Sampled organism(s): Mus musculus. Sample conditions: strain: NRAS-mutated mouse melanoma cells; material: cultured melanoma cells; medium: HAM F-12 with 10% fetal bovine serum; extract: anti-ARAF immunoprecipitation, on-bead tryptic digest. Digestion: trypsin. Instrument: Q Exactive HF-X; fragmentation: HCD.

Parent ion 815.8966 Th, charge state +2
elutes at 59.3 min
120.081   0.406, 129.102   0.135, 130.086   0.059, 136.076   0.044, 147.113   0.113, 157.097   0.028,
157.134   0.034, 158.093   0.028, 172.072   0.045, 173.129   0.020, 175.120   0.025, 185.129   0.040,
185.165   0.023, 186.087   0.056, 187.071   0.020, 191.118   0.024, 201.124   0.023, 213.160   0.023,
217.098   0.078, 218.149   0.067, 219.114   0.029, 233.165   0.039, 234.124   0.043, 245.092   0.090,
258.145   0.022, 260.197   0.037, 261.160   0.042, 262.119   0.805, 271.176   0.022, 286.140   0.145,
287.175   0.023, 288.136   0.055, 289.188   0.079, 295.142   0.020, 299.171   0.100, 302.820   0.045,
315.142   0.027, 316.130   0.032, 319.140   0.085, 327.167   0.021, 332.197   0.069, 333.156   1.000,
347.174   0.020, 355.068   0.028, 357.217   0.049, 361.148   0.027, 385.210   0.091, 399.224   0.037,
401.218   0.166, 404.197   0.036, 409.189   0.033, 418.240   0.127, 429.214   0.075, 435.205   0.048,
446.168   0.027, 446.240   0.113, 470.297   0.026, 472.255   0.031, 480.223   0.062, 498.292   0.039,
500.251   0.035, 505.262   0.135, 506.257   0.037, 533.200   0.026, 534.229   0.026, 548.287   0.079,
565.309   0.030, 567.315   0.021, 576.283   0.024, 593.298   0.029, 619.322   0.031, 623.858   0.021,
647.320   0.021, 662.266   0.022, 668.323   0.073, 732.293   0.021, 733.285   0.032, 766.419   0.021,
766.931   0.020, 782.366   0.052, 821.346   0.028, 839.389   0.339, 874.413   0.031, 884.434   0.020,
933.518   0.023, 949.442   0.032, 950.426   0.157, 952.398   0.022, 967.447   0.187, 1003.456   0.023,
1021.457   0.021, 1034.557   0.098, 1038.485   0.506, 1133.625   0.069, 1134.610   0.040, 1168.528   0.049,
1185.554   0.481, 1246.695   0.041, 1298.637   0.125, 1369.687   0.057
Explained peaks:
| m/z | ion |
|---|---|
| 147.113 | y1 |
| 218.149 | y2 |
| 289.188 | y3 |
| 505.262 | y5 |
| 668.323 | y6 |
| 782.366 | y7 |
| 839.389 | y8 |
| 967.447 | y9 |
| 1038.485 | y10 |
| 1185.554 | y11 |
| 1298.637 | y12 |
| 1369.687 | y13 |
| 262.119 | b2 |
| 333.156 | b3 |
| 446.240 | b4 |
| 129.102 | y1-H2O |
| 130.086 | y1-NH3 |
| 201.124 | y2-NH3 |
| 271.176 | y3-H2O |
| 949.442 | y9-H2O |
| 950.426 | y9-NH3 |
| 1021.457 | y10-NH3 |
| 1168.528 | y11-NH3 |
| 245.092 | b2-NH3 |
| 315.142 | b3-H2O |
| 316.130 | b3-NH3 |
| 429.214 | b4-NH3 |
| 576.283 | b5-NH3 |
| 647.320 | b6-NH3 |
| 234.124 | a2 |
| 157.134 | int AL-CO |
| 158.093 | int NA-CO |
| 172.072 | int GN |
| 185.129 | int AL |
| 186.087 | int NA |
| 191.118 | int FA-CO |
| 219.114 | int FA |
| 233.165 | int LF-CO |
| 261.160 | int LF |
| 299.171 | int NAL |
| 332.197 | int ALF |
| 347.174 | int FAQ |
| 120.081 | Imm-F |
| 136.076 | Imm-Y |
Top hit: FNALFAQGNYSEAAK
Estimated confidence: 99%
PTMs: none
Elemental formula: C74H107N19O23
Precursor error: -0.0 ppm
Intensity explained: 72%
Backbone bonds with an ion: 12 of 14
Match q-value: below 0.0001
Precursor neutral mass: 1629.779 Da
Stretches of unproven order: F1-N2, S11-E12